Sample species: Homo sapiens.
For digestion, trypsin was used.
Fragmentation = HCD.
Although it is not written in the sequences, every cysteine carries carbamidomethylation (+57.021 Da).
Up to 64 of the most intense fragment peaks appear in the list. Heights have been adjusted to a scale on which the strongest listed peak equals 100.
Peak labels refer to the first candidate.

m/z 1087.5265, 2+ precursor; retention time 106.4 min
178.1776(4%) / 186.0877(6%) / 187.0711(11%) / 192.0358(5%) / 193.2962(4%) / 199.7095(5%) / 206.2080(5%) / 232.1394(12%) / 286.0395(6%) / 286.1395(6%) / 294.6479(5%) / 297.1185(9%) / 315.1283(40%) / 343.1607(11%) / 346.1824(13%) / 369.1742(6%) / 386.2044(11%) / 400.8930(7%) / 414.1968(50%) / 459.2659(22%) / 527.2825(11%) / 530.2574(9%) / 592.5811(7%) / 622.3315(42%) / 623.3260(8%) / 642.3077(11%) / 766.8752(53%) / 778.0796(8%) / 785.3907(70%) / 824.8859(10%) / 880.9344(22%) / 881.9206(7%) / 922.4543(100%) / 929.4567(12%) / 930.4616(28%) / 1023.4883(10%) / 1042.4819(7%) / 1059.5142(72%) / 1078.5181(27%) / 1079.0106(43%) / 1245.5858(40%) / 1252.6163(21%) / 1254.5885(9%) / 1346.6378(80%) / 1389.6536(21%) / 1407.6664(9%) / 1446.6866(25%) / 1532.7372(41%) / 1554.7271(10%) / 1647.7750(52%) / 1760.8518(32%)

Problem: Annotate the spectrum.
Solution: 232.1394 -> y2; 346.1824 -> y3; 459.2659 -> y4; 622.3315 -> y5; 785.3907 -> y6; 922.4543 -> y7; 1059.5142 -> y8; 1245.5858 -> y9; 1346.6378 -> y10; 1532.7372 -> y12; 766.8752 -> y12(2+); 1647.7750 -> y13; 1760.8518 -> y14; 880.9344 -> y14(2+); 930.4616 -> y15(2+); 1023.4883 -> y17(2+); 186.0877 -> b3; 315.1283 -> b4; 414.1968 -> b5; 527.2825 -> b6; 642.3077 -> b7; 929.4567 -> b10; 1389.6536 -> b13; 1042.4819 -> y8-NH3; 297.1185 -> b4-H2O; 386.2044 -> a5; 1078.5181 -> precursor-H2O(2+); 1079.0106 -> precursor-NH3(2+); 187.0711 -> internal GE; 286.1395 -> internal GEV; 343.1607 -> internal GGEV

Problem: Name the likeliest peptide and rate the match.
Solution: AGGEVIDSVTWHHYYLNGR
Match probability: 0.99

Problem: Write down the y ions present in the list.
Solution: y2, y3, y4, y5, y6, y7, y8, y9, y10, y12, y13, y14, y15 and y17.

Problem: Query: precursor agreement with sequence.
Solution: Calc. m/z 1087.5243, error +2.0 ppm.

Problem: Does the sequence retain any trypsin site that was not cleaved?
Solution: Missed cleavages: none.

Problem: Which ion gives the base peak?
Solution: The ion y7 accounts for m/z 922.4543: the last 7 residues (HYYLNGR), charge 1+.